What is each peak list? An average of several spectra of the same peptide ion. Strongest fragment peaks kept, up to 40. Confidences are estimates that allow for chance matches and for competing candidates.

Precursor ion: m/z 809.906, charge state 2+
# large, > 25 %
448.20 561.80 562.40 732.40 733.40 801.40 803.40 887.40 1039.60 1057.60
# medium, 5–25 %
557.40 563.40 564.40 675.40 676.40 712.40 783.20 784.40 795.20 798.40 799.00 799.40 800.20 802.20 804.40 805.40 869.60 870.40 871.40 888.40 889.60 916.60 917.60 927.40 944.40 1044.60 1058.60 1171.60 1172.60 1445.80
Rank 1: SVMDAAQIAGLNC[Carbamidomethyl]LR
Confidence: 99%
PTMs: carbamidomethylation on C13
Formula: C66H115N21O22S2
Intensity explained: 70%
Peak labels: 448.20 [y3], 557.40 [b6-H2O], 562.40 [y4], 563.40 [y4 iso1], 675.40 [y5], 732.40 [y6], 733.40 [y6 iso1], 798.40 [b8-H2O], 801.40 [precursor-H2O++], 803.40 [y7], 804.40 [y7 iso1], 887.40 [b9], 888.40 [b9 iso1], 916.60 [y8], 917.60 [y8 iso1], 927.40 [b10-NH3], 944.40 [b10], 1039.60 [b11-H2O], 1044.60 [y9], 1057.60 [b11], 1058.60 [b11 iso1], 1171.60 [b12], 1172.60 [b12 iso1]

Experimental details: The specimen is from Danio rerio. Fragmentation mode: CID. Fragment m/z values are accurate only to about 0.5.